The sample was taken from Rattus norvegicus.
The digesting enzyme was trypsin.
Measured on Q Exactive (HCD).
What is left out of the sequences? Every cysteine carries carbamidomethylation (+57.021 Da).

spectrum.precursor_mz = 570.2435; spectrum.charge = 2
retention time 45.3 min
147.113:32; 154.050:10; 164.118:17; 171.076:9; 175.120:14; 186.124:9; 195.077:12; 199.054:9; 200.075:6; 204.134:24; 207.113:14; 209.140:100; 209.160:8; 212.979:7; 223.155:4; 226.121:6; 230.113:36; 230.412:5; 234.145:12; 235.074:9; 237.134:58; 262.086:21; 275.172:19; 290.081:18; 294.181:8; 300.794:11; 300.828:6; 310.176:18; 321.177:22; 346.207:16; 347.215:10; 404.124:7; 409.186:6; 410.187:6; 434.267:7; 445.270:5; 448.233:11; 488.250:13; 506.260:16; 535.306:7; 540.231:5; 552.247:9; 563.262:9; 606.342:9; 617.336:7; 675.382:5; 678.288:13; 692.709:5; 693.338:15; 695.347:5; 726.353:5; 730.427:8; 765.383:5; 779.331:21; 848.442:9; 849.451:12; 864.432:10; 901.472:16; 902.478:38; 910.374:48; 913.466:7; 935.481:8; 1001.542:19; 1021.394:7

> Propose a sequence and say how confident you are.
1. TQMTDDICR 0.99

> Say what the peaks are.
- 910.37: y7
- 230.11: b2
- 779.33: y6
- 175.12: y1
- 678.29: y5
- 448.23: y3
- 563.26: y4
- 1021.39: y8-NH3

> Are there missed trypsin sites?
No site was missed.

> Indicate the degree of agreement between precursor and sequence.
By calculation the m/z is 570.2446, which means an error of -2.0 ppm.

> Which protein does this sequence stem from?
Vitamin K-dependent protein Z (Proz_predicted, A6IWJ9), residues 221 to 229; number of other genes with the same peptide: 1.

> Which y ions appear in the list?
y1, y3, y4, y5, y6 and y7.